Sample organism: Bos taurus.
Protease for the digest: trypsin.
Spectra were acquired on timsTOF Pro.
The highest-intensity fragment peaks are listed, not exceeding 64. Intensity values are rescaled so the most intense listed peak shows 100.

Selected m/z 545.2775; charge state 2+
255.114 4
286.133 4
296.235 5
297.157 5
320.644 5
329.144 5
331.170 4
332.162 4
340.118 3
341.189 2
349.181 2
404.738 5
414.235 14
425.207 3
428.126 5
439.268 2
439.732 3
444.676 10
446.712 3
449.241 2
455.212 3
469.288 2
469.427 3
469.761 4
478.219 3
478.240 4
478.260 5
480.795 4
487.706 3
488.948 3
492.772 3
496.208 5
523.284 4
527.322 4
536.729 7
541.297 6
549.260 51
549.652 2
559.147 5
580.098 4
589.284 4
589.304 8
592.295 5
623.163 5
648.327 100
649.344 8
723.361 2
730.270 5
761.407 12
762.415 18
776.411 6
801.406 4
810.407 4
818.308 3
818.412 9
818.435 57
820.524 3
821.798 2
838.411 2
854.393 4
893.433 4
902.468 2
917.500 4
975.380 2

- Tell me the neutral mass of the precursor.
  Take the m/z, subtract 1.00728, multiply what remains by 2, and you get 1088.540 Da.

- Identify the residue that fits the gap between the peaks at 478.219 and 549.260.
  Delta = 71.041; match: alanine (A) (residue mass 71.037).

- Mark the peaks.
  b4 329.144 | y3-18 331.170 | y3 349.181 | y4 478.219 | b6-18 523.284 | b6 541.297 | y5 549.260 | y6 648.327 | b8-18 723.361 | y7 761.407 | y8-17 801.406 | y8 818.435 | y9 917.500

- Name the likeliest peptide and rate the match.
  - GDVGLVAESSR [near certain, 99%]

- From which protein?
  DNA ligase (LIG1, A0A3S5ZPU0), residues 526 to 536.

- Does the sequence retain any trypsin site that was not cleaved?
  No missed sites.

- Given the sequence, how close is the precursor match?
  theoretical_mz=545.2804; error=-5.3 ppm.